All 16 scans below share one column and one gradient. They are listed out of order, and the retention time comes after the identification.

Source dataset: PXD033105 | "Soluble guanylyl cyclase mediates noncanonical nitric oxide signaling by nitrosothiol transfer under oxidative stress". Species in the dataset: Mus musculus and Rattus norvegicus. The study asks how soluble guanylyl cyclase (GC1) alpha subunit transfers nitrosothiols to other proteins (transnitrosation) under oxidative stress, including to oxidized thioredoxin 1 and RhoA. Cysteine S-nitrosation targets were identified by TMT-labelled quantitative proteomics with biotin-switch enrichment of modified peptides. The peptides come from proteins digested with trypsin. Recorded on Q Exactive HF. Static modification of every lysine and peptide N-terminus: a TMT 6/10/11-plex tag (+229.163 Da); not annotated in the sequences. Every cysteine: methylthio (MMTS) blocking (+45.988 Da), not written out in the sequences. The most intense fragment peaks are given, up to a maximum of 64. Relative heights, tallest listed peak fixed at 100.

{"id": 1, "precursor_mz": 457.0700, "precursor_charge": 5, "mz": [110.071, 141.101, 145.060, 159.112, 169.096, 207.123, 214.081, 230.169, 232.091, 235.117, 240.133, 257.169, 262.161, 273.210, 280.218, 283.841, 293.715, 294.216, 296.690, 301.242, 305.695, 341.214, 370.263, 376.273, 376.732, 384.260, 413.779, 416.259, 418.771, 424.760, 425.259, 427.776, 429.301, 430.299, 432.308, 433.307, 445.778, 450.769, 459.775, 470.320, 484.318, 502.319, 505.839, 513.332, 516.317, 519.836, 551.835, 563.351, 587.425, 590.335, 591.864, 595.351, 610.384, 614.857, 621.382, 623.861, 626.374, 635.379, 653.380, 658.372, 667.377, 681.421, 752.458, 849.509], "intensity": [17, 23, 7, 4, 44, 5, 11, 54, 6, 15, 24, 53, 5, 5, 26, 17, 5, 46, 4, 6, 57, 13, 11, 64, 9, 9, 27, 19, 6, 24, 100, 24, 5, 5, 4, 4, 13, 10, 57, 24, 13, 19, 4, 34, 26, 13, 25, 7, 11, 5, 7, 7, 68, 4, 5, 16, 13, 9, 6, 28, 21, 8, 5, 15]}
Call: KPM[+15.9949]SLASGSVPAAPHK
Chance of being right: 0.99
Other contenders: none found
Peak identities: Imm-H = 110.071; internal PA-CO = 141.101; internal SG = 145.060; internal PA = 169.096; internal PH-CO = 207.123; internal SGS-H2O = 214.081; cleaved tag = 230.169; internal SGS = 232.091; internal PH = 235.117; internal PAA = 240.133; y2²⁺ = 257.169; y6³⁺ = 283.841; b1²⁺ = 294.216; y3²⁺ = 305.695; y4²⁺ = 341.214; y1 = 376.273; y5²⁺ = 376.732; b3²⁺ = 416.259; y6²⁺ = 425.259; b4-H2O²⁺ = 450.769; b4²⁺ = 459.775; y2 = 513.332; b5²⁺ = 516.317; b6²⁺ = 551.835; b1 = 587.425; y10²⁺ = 590.335; b7²⁺ = 595.351; y3 = 610.384; b8-H2O²⁺ = 614.857; b8²⁺ = 623.861; b9-H2O²⁺ = 658.372; b9²⁺ = 667.377; y4 = 681.421; y5 = 752.458; y6 = 849.509
Recorded at 95.6 min

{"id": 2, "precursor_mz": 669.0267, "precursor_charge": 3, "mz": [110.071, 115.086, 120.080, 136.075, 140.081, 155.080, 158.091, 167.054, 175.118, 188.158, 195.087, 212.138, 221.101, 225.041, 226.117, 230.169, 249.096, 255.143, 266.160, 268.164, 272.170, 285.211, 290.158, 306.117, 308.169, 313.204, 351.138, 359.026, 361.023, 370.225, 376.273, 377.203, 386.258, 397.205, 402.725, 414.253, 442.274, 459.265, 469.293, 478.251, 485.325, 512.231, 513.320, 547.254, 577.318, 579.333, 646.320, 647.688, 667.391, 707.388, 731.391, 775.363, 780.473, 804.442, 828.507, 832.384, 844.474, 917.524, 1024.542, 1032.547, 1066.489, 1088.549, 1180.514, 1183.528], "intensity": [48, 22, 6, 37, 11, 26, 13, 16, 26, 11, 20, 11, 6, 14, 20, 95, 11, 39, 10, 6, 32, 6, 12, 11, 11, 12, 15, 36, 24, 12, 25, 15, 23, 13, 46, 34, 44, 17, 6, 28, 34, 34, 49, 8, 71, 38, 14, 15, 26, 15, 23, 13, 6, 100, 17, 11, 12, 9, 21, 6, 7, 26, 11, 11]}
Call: M[+15.9949]TVPGLEDLPQHGLPR
Chance of being right: 0.99
Other contenders: none found
Peak identities: Imm-H = 110.071; internal PG = 155.080; y1-NH3 = 158.091; y1 = 175.118; internal HG = 195.087; internal PQ = 226.117; cleaved tag = 230.169; y2-NH3 = 255.143; internal PGL = 268.164; y2 = 272.170; internal HGL = 308.169; b1 = 377.203; internal PGLE = 397.205; y7²⁺ = 402.725; b2-CH4SO = 414.253; y4 = 442.274; y8²⁺ = 459.265; b2 = 478.251; internal PGLED = 512.231; b3-CH4SO = 513.320; b3 = 577.318; y5 = 579.333; parent-CH4SO³⁺ = 647.688; b5-CH4SO = 667.391; y6 = 707.388; b5 = 731.391; b6-CH4SO = 780.473; y7 = 804.442; b6 = 844.474; y8 = 917.524; b8-CH4SO = 1024.542; y9 = 1032.547; b8 = 1088.549
Recorded at 139.9 min

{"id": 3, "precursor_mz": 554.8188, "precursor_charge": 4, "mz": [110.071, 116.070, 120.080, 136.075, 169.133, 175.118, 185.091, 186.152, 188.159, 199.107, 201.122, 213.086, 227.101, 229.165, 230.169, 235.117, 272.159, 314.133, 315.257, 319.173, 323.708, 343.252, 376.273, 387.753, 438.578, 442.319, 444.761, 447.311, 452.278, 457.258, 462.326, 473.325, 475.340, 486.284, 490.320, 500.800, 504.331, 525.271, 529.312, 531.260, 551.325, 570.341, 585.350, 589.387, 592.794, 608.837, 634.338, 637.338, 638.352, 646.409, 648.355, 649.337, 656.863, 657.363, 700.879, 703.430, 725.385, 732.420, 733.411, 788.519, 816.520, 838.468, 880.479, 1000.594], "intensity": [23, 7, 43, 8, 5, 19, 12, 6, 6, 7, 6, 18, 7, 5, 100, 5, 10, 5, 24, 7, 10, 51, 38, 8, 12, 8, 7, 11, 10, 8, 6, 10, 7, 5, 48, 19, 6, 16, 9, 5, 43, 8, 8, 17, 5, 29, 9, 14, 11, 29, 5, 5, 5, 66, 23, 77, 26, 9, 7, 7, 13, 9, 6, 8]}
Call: IFVGGLSPDTPEEKIR
Chance of being right: 0.99
Other contenders: none found
Peak identities: Imm-F = 120.080; y1 = 175.118; internal SP = 185.091; internal TP = 199.107; internal LS = 201.122; internal PD = 213.086; internal PE = 227.101; cleaved tag = 230.169; internal PDT = 314.133; a1 = 315.257; b1 = 343.252; y4²⁺ = 387.753; y9³⁺ = 438.578; y5²⁺ = 452.278; a2 = 462.326; b2 = 490.320; y6²⁺ = 500.800; y7²⁺ = 551.325; b3 = 589.387; y8²⁺ = 608.837; b4 = 646.409; y9-H2O²⁺ = 648.355; y9²⁺ = 657.363; y10²⁺ = 700.879; b5 = 703.430; a6 = 788.519; b6 = 816.520; b8 = 1000.594
Recorded at 159.1 min

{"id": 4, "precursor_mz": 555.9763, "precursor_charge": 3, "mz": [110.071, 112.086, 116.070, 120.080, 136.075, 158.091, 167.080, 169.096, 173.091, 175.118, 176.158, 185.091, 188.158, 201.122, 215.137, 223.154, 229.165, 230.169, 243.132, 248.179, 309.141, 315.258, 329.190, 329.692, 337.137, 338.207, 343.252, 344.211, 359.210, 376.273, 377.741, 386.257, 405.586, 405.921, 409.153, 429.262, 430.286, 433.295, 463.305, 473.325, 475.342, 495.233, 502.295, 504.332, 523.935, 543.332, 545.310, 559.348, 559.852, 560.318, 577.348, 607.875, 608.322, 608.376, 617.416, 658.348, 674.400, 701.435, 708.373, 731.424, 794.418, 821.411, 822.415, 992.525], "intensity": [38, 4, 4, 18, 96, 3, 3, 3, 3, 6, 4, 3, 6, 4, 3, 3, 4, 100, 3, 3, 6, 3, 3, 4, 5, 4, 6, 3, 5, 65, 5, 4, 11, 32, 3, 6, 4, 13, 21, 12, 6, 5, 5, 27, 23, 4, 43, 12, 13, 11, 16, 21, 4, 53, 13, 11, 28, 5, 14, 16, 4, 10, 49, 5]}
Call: LSDYNIGPNSK
Chance of being right: 0.99
Other contenders: none found
Peak identities: Imm-Y = 136.075; y2-H2O²⁺ = 223.154; cleaved tag = 230.169; a1 = 315.258; y4-NH3²⁺ = 329.190; b1 = 343.252; y1 = 376.273; b2 = 430.286; y2 = 463.305; b3 = 545.310; y3-NH3 = 560.318; y3 = 577.348; y4 = 674.400; b4 = 708.373; y5 = 731.424; a5 = 794.418; b5 = 822.415; b7 = 992.525
Recorded at 130.7 min

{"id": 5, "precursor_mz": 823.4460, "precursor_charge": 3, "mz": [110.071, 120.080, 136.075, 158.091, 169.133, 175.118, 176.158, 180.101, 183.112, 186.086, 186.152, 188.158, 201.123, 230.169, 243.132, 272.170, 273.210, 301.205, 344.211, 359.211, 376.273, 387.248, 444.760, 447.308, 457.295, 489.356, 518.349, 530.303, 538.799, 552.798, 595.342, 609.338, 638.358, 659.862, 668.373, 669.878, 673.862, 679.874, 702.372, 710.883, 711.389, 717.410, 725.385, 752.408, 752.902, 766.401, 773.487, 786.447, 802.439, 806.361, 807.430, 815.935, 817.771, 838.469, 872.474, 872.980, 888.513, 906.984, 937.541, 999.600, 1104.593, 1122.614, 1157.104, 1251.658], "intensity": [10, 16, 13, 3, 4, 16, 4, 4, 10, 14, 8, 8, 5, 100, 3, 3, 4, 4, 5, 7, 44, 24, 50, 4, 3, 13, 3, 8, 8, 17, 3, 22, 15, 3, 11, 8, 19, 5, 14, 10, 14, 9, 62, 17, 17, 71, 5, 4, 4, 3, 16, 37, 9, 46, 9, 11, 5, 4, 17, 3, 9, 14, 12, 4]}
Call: AKDDSELEGQVISCLK
Chance of being right: 0.99
Other contenders: none found
Peak identities: internal GQ-CO = 158.091; internal IS-H2O = 183.112; internal GQ = 186.086; internal IS = 201.123; cleaved tag = 230.169; internal EL = 243.132; a1 = 273.210; b1 = 301.205; y1 = 376.273; b3²⁺ = 387.248; b4²⁺ = 444.760; y2 = 489.356; b6²⁺ = 552.798; b7²⁺ = 609.338; y3 = 638.358; b8²⁺ = 673.862; b9²⁺ = 702.372; y4 = 725.385; b10²⁺ = 766.401; b3 = 773.487; b11²⁺ = 815.935; parent-NH3³⁺ = 817.771; y5 = 838.469; b12²⁺ = 872.474; b12²⁺ 13C = 872.980; b4 = 888.513; b13-H2O²⁺ = 906.984; y6 = 937.541; b6 = 1104.593; y8 = 1122.614; y9 = 1251.658
Recorded at 166.4 min

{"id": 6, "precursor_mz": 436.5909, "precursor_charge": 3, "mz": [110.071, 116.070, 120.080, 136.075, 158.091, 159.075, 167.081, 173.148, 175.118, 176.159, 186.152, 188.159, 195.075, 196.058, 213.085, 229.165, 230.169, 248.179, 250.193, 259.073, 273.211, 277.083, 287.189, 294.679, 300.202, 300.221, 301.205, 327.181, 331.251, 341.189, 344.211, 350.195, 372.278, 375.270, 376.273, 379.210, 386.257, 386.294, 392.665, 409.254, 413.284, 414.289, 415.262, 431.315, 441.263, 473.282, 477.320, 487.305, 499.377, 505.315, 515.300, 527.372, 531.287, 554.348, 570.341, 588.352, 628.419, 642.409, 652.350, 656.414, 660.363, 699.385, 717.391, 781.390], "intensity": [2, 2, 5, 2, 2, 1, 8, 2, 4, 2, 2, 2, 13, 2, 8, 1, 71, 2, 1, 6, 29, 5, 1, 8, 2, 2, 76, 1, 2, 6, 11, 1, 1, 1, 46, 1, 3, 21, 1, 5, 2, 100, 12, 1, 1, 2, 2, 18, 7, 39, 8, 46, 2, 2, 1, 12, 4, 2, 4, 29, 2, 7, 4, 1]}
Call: ALIEM[+15.9949]EK
Chance of being right: 0.99
Other contenders: none found
Peak identities: cleaved tag = 230.169; internal EM[+15.9949]-H2O = 259.073; a1 = 273.211; internal EM[+15.9949] = 277.083; b1 = 301.205; y1 = 376.273; a2 = 386.294; b2 = 414.289; y2-H2O = 487.305; a3 = 499.377; y2 = 505.315; b3 = 527.372; y3-CH4SO = 588.352; a4 = 628.419; y3 = 652.350; b4 = 656.414; y4-CH4SO = 717.391; y4 = 781.390
Recorded at 105.7 min

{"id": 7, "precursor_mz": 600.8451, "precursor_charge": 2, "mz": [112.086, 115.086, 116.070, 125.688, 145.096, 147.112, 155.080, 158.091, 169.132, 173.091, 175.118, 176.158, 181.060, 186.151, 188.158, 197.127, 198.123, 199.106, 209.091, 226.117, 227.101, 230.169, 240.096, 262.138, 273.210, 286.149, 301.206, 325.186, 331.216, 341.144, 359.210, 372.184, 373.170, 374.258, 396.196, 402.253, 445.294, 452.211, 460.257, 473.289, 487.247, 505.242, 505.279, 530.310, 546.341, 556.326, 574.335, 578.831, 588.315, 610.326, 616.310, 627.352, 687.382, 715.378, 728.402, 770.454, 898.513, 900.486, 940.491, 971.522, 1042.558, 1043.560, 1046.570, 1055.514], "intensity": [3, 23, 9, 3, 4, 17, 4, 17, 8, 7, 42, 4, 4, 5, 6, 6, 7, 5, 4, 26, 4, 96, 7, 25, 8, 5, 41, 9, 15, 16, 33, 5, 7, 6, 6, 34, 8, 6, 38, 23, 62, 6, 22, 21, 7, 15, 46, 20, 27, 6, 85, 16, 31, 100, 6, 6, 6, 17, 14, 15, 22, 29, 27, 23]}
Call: ATATPVQQR
Chance of being right: 0.99
Other contenders: none found
Peak identities: Imm-R-NH3 = 112.086; y1-NH3 = 158.091; y1 = 175.118; cleaved tag = 230.169; a1 = 273.210; y2-NH3 = 286.149; b1 = 301.206; internal PVQ = 325.186; a2 = 374.258; b2 = 402.253; a3 = 445.294; b3 = 473.289; a4 = 546.341; b4-H2O = 556.326; b4 = 574.335; y5-NH3 = 610.326; y5 = 627.352; y6 = 728.402; b6 = 770.454; b7 = 898.513; y8 = 900.486
Recorded at 48.0 min

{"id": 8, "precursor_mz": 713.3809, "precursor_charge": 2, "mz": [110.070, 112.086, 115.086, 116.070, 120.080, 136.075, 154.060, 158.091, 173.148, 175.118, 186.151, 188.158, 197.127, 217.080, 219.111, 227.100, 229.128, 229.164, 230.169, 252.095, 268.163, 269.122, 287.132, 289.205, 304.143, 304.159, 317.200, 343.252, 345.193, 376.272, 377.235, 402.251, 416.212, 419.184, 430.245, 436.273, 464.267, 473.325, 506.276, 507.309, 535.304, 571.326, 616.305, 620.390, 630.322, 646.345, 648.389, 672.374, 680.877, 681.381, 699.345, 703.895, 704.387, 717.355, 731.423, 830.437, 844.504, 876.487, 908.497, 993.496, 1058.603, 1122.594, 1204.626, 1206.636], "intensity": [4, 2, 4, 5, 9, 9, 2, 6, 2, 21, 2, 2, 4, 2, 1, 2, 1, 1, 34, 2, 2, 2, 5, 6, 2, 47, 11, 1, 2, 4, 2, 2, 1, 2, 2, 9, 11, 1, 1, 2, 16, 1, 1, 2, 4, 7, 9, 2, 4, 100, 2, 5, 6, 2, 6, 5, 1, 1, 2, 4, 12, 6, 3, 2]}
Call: SFALM[+15.9949]LVDER
Chance of being right: 0.99
Other contenders: none found
Peak identities: Imm-R-NH3 = 112.086; Imm-F = 120.080; y1-NH3 = 158.091; y1 = 175.118; cleaved tag = 230.169; y2-NH3 = 287.132; a1 = 289.205; y2 = 304.159; b1 = 317.200; y3 = 419.184; a2 = 436.273; b2 = 464.267; a3 = 507.309; b3 = 535.304; a4 = 620.390; b4 = 648.389; parent-CH4SO²⁺ = 681.381; b5-CH4SO = 731.423; b6-CH4SO = 844.504; b6 = 908.497; b8-CH4SO = 1058.603; b8 = 1122.594
Recorded at 163.1 min

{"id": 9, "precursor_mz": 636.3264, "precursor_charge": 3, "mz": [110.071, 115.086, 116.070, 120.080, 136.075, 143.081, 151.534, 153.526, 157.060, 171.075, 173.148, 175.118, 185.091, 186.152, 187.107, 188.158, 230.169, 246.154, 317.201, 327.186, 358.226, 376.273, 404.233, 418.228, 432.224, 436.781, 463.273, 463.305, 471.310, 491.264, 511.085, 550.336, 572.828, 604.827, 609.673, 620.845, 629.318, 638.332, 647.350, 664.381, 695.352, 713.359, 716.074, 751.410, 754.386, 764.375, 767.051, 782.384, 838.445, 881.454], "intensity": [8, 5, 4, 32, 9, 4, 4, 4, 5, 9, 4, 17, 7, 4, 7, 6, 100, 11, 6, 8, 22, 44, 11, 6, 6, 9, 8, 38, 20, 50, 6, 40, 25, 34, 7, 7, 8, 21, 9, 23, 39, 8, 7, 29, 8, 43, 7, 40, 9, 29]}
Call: SSSFGSVSTSSNSSK
Chance of being right: 0.99
Other contenders: none found
Peak identities: Imm-F = 120.080; internal SV = 187.107; cleaved tag = 230.169; b1 = 317.201; y1 = 376.273; b2 = 404.233; a3 = 463.273; y2 = 463.305; b3 = 491.264; y3 = 550.336; b4 = 638.332; y4-NH3 = 647.350; y4 = 664.381; b5 = 695.352; y5 = 751.410; a6 = 754.386; b6-H2O = 764.375; b6 = 782.384; y6 = 838.445; b7 = 881.454
Recorded at 90.0 min

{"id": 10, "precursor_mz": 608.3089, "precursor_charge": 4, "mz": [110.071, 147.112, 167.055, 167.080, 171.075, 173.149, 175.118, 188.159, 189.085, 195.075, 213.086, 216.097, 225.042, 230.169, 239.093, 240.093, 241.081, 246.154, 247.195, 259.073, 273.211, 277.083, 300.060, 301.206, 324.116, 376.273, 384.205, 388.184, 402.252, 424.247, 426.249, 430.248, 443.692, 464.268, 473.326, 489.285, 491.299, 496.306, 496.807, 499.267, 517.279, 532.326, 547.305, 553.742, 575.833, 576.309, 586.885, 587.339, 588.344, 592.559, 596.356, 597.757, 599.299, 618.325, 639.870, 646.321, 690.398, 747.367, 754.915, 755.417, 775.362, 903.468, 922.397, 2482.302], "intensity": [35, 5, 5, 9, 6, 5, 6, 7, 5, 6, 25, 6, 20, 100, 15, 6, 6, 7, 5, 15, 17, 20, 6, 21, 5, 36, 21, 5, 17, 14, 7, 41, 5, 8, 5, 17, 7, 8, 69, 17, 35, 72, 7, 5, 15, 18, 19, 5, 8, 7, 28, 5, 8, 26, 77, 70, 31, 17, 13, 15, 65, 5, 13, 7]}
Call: AESEEM[+15.9949]ETSQAGSKDK
Chance of being right: 0.99
Other contenders: none found
Peak identities: internal TS-H2O = 171.075; internal TS = 189.085; internal SQ = 216.097; cleaved tag = 230.169; y2²⁺ = 246.154; internal EM[+15.9949]-H2O = 259.073; a1 = 273.211; internal EM[+15.9949] = 277.083; b1 = 301.206; y1 = 376.273; internal TSQA = 388.184; a2 = 402.252; b2 = 430.248; a3 = 489.285; y2 = 491.299; y5²⁺ = 496.807; b3-H2O = 499.267; b3 = 517.279; y6²⁺ = 532.326; y7²⁺ = 596.356; a4 = 618.325; y8²⁺ = 639.870; b4 = 646.321; y9²⁺ = 690.398; a5 = 747.367; y10²⁺ = 754.915; y10²⁺ 13C = 755.417; b5 = 775.362; b6 = 922.397
Recorded at 70.1 min

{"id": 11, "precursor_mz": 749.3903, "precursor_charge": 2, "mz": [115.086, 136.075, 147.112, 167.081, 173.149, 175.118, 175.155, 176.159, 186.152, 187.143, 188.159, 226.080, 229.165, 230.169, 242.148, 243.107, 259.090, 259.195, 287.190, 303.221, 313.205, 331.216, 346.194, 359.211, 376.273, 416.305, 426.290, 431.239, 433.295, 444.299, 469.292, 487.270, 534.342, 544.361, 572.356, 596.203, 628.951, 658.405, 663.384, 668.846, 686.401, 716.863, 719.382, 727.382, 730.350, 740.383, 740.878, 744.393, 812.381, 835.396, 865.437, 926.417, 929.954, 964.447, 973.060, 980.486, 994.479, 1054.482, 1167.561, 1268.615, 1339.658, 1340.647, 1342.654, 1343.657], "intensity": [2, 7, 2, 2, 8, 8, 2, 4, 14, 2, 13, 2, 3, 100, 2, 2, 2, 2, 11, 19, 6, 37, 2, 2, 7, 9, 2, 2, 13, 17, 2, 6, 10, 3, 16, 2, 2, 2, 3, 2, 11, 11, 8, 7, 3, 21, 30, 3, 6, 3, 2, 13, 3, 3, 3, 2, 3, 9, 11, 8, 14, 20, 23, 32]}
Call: TLQNCETGK
Chance of being right: 0.99
Other contenders: none found
Peak identities: cleaved tag = 230.169; internal LQ = 242.148; internal QN = 243.107; a1 = 303.221; b1 = 331.216; y1 = 376.273; a2 = 416.305; b2-H2O = 426.290; y2 = 433.295; b2 = 444.299; y3 = 534.342; a3 = 544.361; b3 = 572.356; a4 = 658.405; y4 = 663.384; b4 = 686.401; parent-H2O²⁺ = 740.383; parent-NH3²⁺ = 740.878; y5 = 812.381; b5 = 835.396; y6 = 926.417; y7 = 1054.482; y8 = 1167.561
Recorded at 110.2 min

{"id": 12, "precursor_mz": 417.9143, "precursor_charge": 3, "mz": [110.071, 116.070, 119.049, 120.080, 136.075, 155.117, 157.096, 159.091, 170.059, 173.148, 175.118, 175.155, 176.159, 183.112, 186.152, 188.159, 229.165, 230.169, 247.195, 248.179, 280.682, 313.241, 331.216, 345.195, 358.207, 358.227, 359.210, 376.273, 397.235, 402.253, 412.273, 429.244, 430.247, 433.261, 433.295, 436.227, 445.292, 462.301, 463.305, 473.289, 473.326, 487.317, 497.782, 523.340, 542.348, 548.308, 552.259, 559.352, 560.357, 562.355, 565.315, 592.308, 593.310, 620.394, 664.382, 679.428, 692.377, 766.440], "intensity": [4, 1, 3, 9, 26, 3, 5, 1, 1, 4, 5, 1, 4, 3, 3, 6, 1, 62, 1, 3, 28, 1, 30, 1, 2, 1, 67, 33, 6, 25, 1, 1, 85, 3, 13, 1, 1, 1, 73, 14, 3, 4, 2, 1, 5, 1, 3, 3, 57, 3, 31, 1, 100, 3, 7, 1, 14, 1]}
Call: EAYVPSK
Chance of being right: 0.99
Other contenders: none found
Peak identities: Imm-Y = 136.075; cleaved tag = 230.169; y3²⁺ = 280.682; a1 = 331.216; b1 = 359.210; y1 = 376.273; a2 = 402.253; b2 = 430.247; y2-H2O = 445.292; y2 = 463.305; y3-H2O = 542.348; y3 = 560.357; a3 = 565.315; b3 = 593.310; a4 = 664.382; b4 = 692.377
Recorded at 97.4 min

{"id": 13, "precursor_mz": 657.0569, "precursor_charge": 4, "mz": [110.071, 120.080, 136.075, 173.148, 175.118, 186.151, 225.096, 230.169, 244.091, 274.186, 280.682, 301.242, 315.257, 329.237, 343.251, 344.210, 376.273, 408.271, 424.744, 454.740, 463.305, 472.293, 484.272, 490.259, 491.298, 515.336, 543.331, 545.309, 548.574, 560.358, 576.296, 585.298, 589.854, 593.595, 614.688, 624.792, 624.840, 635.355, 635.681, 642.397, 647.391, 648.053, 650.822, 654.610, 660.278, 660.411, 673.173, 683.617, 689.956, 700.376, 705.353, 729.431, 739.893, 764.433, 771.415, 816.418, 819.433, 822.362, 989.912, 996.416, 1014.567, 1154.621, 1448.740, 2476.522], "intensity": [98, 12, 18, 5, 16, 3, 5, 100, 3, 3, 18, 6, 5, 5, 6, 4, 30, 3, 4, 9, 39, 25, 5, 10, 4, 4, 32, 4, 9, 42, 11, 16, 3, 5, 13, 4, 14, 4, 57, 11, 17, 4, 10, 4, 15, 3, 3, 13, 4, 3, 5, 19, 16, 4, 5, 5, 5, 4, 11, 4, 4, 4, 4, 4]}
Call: LEAVSHTSDMHCGYGDSPSK
Chance of being right: 0.99
Other contenders: none found
Peak identities: Imm-H = 110.071; Imm-Y = 136.075; internal SH = 225.096; cleaved tag = 230.169; y3²⁺ = 280.682; a1 = 315.257; b1 = 343.251; y1 = 376.273; b6-H2O²⁺ = 424.744; y2 = 463.305; b2 = 472.293; b7²⁺ = 484.272; a3 = 515.336; b3 = 543.331; b13³⁺ = 548.574; y3 = 560.358; b9-H2O²⁺ = 576.296; b9²⁺ = 585.298; b4 = 642.397; y4 = 647.391; b10²⁺ = 650.822; b16³⁺ = 660.278; b5 = 729.431; y6 = 819.433; b13²⁺ = 822.362; b16²⁺ = 989.912
Recorded at 120.1 min

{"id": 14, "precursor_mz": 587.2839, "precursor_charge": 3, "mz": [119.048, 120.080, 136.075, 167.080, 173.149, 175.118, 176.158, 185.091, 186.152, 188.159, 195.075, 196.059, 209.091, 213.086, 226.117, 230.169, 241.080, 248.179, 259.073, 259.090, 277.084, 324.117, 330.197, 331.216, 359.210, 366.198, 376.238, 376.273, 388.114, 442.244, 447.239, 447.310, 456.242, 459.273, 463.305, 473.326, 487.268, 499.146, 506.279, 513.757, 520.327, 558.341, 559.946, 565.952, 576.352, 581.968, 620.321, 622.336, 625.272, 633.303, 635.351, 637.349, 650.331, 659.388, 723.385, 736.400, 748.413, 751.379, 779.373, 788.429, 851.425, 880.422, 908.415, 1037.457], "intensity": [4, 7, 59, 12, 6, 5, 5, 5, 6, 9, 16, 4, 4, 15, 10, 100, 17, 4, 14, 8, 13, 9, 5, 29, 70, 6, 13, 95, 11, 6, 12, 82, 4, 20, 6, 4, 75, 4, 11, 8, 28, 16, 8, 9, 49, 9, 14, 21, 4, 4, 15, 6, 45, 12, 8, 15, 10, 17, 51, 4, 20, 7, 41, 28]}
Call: EQYEEEM[+15.9949]EAK
Chance of being right: 0.99
Other contenders: none found
Peak identities: Imm-Y = 136.075; cleaved tag = 230.169; internal EE-H2O = 241.080; internal EM[+15.9949]-H2O = 259.073; internal EE = 259.090; internal EM[+15.9949] = 277.084; a1 = 331.216; b1 = 359.210; y1 = 376.273; y2 = 447.310; a2 = 459.273; b2 = 487.268; y3-H2O = 558.341; parent-CH4SO³⁺ = 565.952; y3 = 576.352; a3 = 622.336; b3-NH3 = 633.303; b3 = 650.331; y4-CH4SO = 659.388; y4 = 723.385; a4 = 751.379; b4 = 779.373; y5-CH4SO = 788.429; parent²⁺ = 880.422; b5 = 908.415; b6 = 1037.457
Recorded at 82.4 min

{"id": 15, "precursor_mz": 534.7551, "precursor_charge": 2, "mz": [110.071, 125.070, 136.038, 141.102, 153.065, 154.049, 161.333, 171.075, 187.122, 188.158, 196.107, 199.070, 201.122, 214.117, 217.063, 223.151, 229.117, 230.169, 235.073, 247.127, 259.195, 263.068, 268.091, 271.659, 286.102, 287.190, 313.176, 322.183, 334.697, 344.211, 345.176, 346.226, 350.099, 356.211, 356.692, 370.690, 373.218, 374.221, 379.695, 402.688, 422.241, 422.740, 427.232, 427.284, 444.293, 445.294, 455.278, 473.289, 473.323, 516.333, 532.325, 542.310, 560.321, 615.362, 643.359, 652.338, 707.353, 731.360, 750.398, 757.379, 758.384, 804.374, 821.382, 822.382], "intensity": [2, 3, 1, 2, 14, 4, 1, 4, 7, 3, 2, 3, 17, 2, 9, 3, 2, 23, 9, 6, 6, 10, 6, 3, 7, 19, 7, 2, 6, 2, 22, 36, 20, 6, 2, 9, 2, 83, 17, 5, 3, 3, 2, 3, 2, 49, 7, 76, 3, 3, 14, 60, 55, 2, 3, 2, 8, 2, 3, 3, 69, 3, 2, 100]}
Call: GSVSM[+15.9949]DLD
Chance of being right: 0.99
Other contenders: none found
Peak identities: internal SM[+15.9949]-H2O = 217.063; y2-H2O = 229.117; cleaved tag = 230.169; internal SM[+15.9949] = 235.073; y2 = 247.127; a1 = 259.195; internal M[+15.9949]D = 263.068; b1 = 287.190; a2 = 346.226; internal SM[+15.9949]D = 350.099; b2-H2O = 356.211; b2 = 374.221; a3 = 445.294; b3-H2O = 455.278; b3 = 473.289; a4 = 532.325; b4-H2O = 542.310; b4 = 560.321; b5-CH4SO = 643.359; b5 = 707.353; b6-CH4SO = 758.384; b6-H2O = 804.374; b6 = 822.382
Recorded at 97.3 min

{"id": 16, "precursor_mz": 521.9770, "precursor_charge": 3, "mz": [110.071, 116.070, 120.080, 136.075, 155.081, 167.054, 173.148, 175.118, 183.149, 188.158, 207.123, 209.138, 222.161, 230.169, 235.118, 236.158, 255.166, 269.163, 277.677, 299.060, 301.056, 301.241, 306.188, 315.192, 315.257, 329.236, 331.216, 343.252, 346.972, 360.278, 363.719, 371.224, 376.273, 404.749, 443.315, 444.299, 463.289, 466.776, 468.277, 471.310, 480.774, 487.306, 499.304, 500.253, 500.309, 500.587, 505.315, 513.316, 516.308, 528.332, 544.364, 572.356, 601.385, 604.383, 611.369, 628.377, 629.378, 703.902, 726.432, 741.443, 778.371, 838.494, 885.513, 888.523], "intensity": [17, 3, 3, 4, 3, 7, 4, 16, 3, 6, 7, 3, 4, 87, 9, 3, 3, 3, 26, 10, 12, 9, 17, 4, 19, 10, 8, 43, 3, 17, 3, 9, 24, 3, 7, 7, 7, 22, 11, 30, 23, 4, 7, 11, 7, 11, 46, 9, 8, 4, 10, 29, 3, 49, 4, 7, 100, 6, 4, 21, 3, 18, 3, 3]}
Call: IQTGPPHVEK
Chance of being right: 0.99
Other contenders: none found
Peak identities: Imm-H = 110.071; internal GP = 155.081; internal PH-CO = 207.123; cleaved tag = 230.169; internal PH = 235.118; a1 = 315.257; b1 = 343.252; y4²⁺ = 371.224; y1 = 376.273; a2 = 443.315; y6²⁺ = 468.277; b2 = 471.310; b7²⁺ = 480.774; y2-H2O = 487.306; y2 = 505.315; a3 = 544.364; b3 = 572.356; a4 = 601.385; y3 = 604.383; b4-H2O = 611.369; b4 = 629.378; b5 = 726.432; y4 = 741.443; y5 = 838.494
Recorded at 88.7 min